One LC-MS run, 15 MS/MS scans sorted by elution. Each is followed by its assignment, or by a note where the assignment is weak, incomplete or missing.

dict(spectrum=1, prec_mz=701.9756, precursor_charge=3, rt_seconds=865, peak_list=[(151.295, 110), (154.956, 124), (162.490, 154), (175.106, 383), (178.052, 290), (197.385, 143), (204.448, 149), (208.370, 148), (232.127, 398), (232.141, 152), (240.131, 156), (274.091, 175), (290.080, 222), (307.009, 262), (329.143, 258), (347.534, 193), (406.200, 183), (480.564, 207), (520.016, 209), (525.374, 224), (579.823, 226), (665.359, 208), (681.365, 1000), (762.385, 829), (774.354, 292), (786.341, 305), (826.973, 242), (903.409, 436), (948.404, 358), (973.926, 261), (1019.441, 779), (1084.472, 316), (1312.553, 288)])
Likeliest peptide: no reliable match

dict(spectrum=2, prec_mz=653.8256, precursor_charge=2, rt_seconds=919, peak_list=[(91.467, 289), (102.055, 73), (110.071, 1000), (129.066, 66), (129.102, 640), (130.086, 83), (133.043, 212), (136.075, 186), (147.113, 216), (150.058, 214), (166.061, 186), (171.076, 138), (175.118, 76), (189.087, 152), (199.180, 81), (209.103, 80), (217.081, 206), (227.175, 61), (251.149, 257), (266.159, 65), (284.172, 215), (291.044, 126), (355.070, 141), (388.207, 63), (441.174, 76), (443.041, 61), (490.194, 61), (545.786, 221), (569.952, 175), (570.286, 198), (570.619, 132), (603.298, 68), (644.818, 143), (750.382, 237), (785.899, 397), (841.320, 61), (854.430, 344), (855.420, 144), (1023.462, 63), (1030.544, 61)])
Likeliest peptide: TDTD[Dehydrated]GKFLYHK, 30%; alternatively TDT[Dehydrated]DGKFLYHK, 5%
The fragments leave the site open.
Annotated peaks, assuming the first:
- immonium H, 110.071
- y1-H2O, 129.102
- y1-NH3, 130.086
- immonium Y, 136.075
- y1, 147.113
- a2, 189.087
- b2, 217.081
- y2-H2O, 266.159
- y2, 284.172
- y9²⁺, 545.786
- y10²⁺, 603.298
- p-H2O²⁺, 644.818
- b9, 1023.462

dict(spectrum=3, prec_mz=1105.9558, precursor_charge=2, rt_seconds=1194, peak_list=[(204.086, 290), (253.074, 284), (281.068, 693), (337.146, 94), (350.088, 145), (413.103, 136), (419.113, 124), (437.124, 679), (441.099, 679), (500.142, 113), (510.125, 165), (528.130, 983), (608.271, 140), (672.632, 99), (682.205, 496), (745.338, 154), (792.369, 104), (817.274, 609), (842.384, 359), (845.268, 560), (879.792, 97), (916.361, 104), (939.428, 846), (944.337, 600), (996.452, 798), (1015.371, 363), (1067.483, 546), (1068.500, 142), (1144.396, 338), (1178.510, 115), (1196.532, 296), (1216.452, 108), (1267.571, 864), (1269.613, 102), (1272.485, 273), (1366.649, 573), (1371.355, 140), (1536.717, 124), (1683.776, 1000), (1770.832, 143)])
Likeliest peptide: C[Pyro-carbamidomethyl]HC[Carbamidomethyl]SPGYVAEAGPPHC[Carbamidomethyl]TAKE, 75%
Annotated peaks:
- a2, 253.074
- b2, 281.068
- a3, 413.103
- b3, 441.099
- b4-H2O, 510.125
- b4, 528.130
- y5, 608.271
- b6, 682.205
- y6, 745.338
- a7, 817.274
- y7, 842.384
- b7, 845.268
- y8, 939.428
- b8, 944.337
- y9, 996.452
- b9, 1015.371
- y10, 1067.483
- b10, 1144.396
- y11-H2O, 1178.510
- y11, 1196.532
- y12, 1267.571
- b12, 1272.485
- y13, 1366.649
- y16, 1683.776
- y17, 1770.832

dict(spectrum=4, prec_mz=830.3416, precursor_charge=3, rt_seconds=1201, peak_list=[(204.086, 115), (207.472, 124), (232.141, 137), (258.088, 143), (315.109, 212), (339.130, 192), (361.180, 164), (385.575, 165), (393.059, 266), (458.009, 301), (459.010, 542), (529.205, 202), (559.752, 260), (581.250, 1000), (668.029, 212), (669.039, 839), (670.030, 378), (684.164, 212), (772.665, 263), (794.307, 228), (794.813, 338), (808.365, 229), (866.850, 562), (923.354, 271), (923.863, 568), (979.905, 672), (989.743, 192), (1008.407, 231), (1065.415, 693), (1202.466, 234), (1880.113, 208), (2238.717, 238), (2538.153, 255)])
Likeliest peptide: DGPC[Carbamidomethyl]VINGSPC[Carbamidomethyl]QHGGTC[Carbamidomethyl]VDDEGR picked at isotope +2, 90%
Annotated peaks:
- y2, 232.141
- int(GPC[Carbamidomethyl]), 315.109
- y3, 361.180
- b5, 529.205
- y14²⁺, 794.307
- y14²⁺+i, 794.813
- y17²⁺, 923.354
- y17²⁺+i, 923.863
- y18²⁺, 979.905
- y9, 1008.407
- y10, 1065.415
- y11, 1202.466

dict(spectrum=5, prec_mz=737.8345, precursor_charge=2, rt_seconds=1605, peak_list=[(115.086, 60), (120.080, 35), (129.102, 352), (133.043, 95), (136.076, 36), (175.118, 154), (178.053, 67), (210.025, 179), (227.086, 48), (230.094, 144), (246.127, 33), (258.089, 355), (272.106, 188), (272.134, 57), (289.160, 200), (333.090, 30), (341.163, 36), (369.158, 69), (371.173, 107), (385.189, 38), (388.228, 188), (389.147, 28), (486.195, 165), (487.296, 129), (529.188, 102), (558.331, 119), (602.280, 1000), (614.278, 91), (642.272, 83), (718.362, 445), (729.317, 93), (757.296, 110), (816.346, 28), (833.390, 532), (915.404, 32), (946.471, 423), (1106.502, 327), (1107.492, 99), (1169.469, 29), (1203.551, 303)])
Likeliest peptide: C[Pyro-carbamidomethyl]KPC[Carbamidomethyl]LDC[Carbamidomethyl]AVVNR, 75%
Annotated peaks:
- immonium C(cam), 133.043
- y1, 175.118
- int(PC[Carbamidomethyl]-CO), 230.094
- int(PC[Carbamidomethyl]), 258.089
- b2, 272.106
- y2-NH3, 272.134
- y2, 289.160
- a3, 341.163
- b3, 369.158
- int(PC[Carbamidomethyl]L), 371.173
- y3, 388.228
- int(C[Carbamidomethyl]LD), 389.147
- int(PC[Carbamidomethyl]LD), 486.195
- y4, 487.296
- b4, 529.188
- y5, 558.331
- y10²⁺, 602.280
- a5, 614.278
- b5, 642.272
- y6, 718.362
- p-NH3²⁺, 729.317
- b6, 757.296
- y7, 833.390
- y8, 946.471
- y9, 1106.502
- b10-NH3, 1169.469
- y10, 1203.551

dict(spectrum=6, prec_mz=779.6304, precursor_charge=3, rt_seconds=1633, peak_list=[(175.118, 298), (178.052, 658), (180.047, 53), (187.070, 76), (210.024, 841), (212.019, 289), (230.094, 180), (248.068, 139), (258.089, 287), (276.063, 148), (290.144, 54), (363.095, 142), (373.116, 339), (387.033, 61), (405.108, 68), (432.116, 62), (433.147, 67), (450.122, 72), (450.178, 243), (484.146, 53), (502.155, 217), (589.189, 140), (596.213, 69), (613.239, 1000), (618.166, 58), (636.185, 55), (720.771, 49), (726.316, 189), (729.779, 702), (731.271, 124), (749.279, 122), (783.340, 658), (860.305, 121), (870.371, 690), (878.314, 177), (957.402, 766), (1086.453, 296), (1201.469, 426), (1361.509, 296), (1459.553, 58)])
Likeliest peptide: GESC[Carbamidomethyl]SDLEPC[Carbamidomethyl]DESSGLYC[Carbamidomethyl]DR picked at isotope +1, 99%
Annotated peaks:
- y1, 175.118
- b2, 187.070
- int(PC[Carbamidomethyl]-CO), 230.094
- int(SC[Carbamidomethyl]), 248.068
- int(PC[Carbamidomethyl]), 258.089
- int(C[Carbamidomethyl]D), 276.063
- y2, 290.144
- int(C[Carbamidomethyl]SD), 363.095
- int(PC[Carbamidomethyl]D), 373.116
- int(C[Carbamidomethyl]DE), 405.108
- y3-NH3, 433.147
- y3, 450.178
- int(EPC[Carbamidomethyl]D), 502.155
- int(PC[Carbamidomethyl]DES), 589.189
- y4-NH3, 596.213
- y4, 613.239
- b6, 636.185
- y12-H2O²⁺, 720.771
- y5, 726.316
- y12²⁺, 729.779
- b7, 749.279
- y6, 783.340
- b8-H2O, 860.305
- y7, 870.371
- b8, 878.314
- y8, 957.402
- y9, 1086.453
- y10, 1201.469
- y11, 1361.509

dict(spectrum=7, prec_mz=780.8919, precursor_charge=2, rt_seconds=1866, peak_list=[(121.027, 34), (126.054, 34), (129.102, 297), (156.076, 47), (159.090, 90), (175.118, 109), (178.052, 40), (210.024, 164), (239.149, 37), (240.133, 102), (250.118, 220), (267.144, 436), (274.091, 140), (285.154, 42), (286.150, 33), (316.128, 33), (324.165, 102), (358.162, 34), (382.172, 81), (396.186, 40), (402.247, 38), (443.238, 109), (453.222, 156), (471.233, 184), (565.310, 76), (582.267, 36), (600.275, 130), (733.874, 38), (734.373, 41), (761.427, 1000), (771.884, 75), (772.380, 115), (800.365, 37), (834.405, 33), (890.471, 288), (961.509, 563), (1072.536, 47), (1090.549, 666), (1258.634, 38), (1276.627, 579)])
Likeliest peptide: [Formyl]-QKWEAEPVYVQR, 85%; alternatively QK[Formyl]WEAEPVYVQR, 5%
The fragments leave the site open.
Annotated peaks, assuming the first:
- immonium W, 159.090
- y1, 175.118
- b2-H2O, 267.144
- b2, 285.154
- y2-NH3, 286.150
- int(WE), 316.128
- y3, 402.247
- a3, 443.238
- b3-H2O, 453.222
- b3, 471.233
- y4, 565.310
- b4-H2O, 582.267
- b4, 600.275
- y6, 761.427
- p-H2O²⁺, 771.884
- p-NH3²⁺, 772.380
- b6, 800.365
- y7, 890.471
- y8, 961.509
- y9-H2O, 1072.536
- y9, 1090.549
- y10, 1276.627

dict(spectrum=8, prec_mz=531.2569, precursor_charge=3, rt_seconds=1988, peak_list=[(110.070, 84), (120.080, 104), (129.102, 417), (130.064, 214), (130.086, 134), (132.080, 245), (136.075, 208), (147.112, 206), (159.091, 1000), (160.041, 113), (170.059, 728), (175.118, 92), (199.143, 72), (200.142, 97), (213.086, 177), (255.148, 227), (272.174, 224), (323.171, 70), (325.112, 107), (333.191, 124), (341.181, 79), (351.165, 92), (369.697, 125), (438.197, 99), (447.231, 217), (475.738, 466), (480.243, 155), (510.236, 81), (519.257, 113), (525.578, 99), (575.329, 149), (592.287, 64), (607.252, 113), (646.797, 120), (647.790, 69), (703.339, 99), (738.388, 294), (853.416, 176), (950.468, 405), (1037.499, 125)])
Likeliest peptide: WLD[Dehydrated]GTSPDYKNWK, 65%; alternatively WLDGT[Dehydrated]SPDYKNWK, 20%
The fragments leave the site open.
Annotated peaks, assuming the first:
- y1-H2O, 129.102
- y1-NH3, 130.086
- immonium Y, 136.075
- y1, 147.112
- immonium W, 159.091
- int(PD), 213.086
- a2, 272.174
- y2, 333.191
- y5²⁺, 369.697
- y3, 447.231
- y7²⁺, 475.738
- y8²⁺, 519.257
- p-NH3³⁺, 525.578
- y4, 575.329
- int(YKNW), 592.287
- y11²⁺, 646.797
- y12²⁺, 703.339
- y5, 738.388
- y6, 853.416
- y7, 950.468
- y8, 1037.499

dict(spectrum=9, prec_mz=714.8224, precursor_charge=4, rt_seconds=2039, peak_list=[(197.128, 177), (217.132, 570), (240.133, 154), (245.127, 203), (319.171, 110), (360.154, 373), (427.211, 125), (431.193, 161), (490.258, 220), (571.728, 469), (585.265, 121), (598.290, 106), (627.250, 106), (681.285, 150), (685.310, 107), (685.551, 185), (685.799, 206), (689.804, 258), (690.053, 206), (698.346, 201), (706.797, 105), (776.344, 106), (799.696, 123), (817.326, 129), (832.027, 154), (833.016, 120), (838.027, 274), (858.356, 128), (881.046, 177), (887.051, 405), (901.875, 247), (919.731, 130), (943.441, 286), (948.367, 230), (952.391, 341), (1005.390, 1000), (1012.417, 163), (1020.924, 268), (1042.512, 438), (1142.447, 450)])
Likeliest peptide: no confident match

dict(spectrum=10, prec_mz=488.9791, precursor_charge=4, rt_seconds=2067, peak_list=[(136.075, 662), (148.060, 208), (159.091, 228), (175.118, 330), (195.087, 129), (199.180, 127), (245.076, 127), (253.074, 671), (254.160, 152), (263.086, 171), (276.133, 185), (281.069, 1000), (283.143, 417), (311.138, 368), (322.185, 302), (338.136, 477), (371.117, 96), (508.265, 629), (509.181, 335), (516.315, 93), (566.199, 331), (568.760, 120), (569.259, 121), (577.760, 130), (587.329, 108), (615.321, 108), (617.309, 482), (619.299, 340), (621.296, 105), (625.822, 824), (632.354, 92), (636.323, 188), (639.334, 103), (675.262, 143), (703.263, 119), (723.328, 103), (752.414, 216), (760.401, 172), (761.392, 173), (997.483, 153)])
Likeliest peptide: C[Pyro-carbamidomethyl]HIDGHPRPTYQWFR, 75%
Annotated peaks:
- immonium Y, 136.075
- immonium W, 159.091
- y1, 175.118
- int(GH), 195.087
- a2, 253.074
- int(PR), 254.160
- b2, 281.069
- y2, 322.185
- y3, 508.265
- b4, 509.181
- b5, 566.199
- b10-H2O²⁺, 568.760
- b10-H2O²⁺+i, 569.259
- b10²⁺, 577.760
- int(PRPTY), 615.321
- y9-NH3²⁺, 617.309
- y4-NH3, 619.299
- y9²⁺, 625.822
- y4, 636.323
- a6, 675.262
- b6, 703.263
- b12²⁺, 723.328
- y7, 997.483

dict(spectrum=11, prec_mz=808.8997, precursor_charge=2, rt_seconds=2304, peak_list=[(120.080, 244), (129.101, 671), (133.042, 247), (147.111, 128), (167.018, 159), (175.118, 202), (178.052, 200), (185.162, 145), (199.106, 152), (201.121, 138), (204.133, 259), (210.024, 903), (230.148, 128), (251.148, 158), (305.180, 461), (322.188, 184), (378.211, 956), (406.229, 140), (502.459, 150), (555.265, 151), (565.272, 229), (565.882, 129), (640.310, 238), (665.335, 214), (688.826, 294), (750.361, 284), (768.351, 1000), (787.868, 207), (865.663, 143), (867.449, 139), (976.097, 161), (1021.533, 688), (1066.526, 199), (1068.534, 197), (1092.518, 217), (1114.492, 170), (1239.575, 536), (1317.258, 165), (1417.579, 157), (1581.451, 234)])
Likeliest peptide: [Formyl]-VLHFDQVTENTTGK, 85%
Annotated peaks:
- immonium F, 120.080
- y1-H2O, 129.101
- y1, 147.111
- y2, 204.133
- y3, 305.180
- b3, 378.211
- y4, 406.229
- b5, 640.310
- y12²⁺, 688.826
- y7, 750.361
- b7, 867.449
- y10, 1092.518
- y11, 1239.575

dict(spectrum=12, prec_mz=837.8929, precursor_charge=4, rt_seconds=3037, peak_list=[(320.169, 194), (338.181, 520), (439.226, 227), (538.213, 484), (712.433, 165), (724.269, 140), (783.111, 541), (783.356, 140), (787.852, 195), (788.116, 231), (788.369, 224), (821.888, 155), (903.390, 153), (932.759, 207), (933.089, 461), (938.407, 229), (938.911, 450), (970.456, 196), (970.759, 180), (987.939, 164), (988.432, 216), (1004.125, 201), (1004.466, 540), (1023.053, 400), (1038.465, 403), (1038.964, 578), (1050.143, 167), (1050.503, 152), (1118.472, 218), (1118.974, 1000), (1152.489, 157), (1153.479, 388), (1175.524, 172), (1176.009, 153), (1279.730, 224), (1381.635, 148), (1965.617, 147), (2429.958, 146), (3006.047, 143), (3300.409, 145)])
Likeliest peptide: SLHTLFGDKLC[Carbamidomethyl]TVATLRETYGEMADC[Carbamidomethyl]C[Carbamidomethyl]AK picked at isotope +1, 30%
Annotated peaks:
- b3-H2O, 320.169
- b3, 338.181
- b4, 439.226
- y4, 538.213
- y6, 724.269
- y24³⁺, 932.759
- y24³⁺+i, 933.089
- y16²⁺, 938.407
- y16²⁺+i, 938.911
- y25³⁺, 970.456
- y17²⁺, 987.939
- y26³⁺, 1004.125
- y26³⁺+i, 1004.466
- y18²⁺, 1038.465
- y18²⁺+i, 1038.964
- y19²⁺, 1118.472
- y19²⁺+i, 1118.974

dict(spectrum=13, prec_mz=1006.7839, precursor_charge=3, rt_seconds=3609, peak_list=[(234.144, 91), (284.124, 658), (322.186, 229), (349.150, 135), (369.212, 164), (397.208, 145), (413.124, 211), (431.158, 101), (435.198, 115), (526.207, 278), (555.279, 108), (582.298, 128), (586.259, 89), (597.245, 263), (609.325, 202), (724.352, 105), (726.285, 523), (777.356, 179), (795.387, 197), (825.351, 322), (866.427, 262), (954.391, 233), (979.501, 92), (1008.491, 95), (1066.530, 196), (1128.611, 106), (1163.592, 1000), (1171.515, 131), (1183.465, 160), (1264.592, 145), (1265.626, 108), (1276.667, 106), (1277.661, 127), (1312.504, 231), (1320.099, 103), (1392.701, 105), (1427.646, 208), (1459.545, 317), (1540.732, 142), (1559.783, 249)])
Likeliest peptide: [Formyl]-SHC[Carbamidomethyl]IAEVENDEM[Oxidation]PADLPSLAADFVESK, 85%
Annotated peaks:
- y2, 234.144
- int(PAD), 284.124
- int(PSLA), 369.212
- int(PADL), 397.208
- b3, 413.124
- int(M[Oxidation]PAD), 431.158
- b4, 526.207
- int(PSLAAD), 555.279
- y11²⁺, 582.298
- b5, 597.245
- y5, 609.325
- y6, 724.352
- b6, 726.285
- y7, 795.387
- b7, 825.351
- y8, 866.427
- b8, 954.391
- y9, 979.501
- y10, 1066.530
- y11, 1163.592
- b10, 1183.465
- y12, 1276.667
- y12+i, 1277.661
- b11, 1312.504
- b12, 1459.545
- y15, 1559.783

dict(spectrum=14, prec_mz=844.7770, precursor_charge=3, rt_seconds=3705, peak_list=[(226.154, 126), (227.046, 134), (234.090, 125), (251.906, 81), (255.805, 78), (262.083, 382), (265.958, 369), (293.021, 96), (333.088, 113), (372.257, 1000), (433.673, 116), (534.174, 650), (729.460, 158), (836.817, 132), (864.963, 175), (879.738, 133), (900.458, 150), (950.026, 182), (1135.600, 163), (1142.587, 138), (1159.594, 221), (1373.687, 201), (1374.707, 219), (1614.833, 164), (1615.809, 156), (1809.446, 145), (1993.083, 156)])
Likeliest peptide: TC[Carbamidomethyl]TGTLGIILQDVNDNSPFIPKK picked at isotope +1, 90%
Annotated peaks:
- int(PK), 226.154
- a2, 234.090
- b2, 262.083
- y3, 372.257
- y6, 729.460
- y10, 1159.594
- y12, 1373.687
- y14, 1614.833
- y18-H2O, 1993.083

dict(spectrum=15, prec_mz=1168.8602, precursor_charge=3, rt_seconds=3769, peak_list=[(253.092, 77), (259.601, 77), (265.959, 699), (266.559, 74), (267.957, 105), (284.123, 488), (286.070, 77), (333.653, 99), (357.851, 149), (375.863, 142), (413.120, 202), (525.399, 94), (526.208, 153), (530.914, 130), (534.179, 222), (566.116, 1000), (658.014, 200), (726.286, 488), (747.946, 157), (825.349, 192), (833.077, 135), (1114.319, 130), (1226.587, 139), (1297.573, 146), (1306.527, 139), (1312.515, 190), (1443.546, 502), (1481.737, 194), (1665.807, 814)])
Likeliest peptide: [Formyl]-SHC[Carbamidomethyl]IAEVENDEMPADLPSLAADFVESKDVC[Carbamidomethyl]K, 25%; alternatively S[Formyl]HC[Carbamidomethyl]IAEVENDEMPADLPSLAADFVESKDVC[Carbamidomethyl]K, 10%
The fragments leave the site open.
Annotated peaks, assuming the first:
- b2, 253.092
- int(PAD), 284.123
- b3, 413.120
- b4, 526.208
- b6, 726.286
- b7, 825.349
- y10, 1226.587
- b11, 1312.515
- b12, 1443.546
- y13, 1481.737
- y15, 1665.807

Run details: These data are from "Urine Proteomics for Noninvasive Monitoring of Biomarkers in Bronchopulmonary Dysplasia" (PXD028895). Origin (species): Homo sapiens. Feasibility study of urine proteomics in extremely low gestational age newborns at risk for bronchopulmonary dysplasia, using urine collected within 72 hours of birth. About half of the infants later developed bronchopulmonary dysplasia and half served as controls. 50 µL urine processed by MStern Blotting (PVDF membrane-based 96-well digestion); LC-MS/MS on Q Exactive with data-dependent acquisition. The sample was digested using trypsin. For these measurements the instrument was Q Exactive and fragmentation was done by HCD.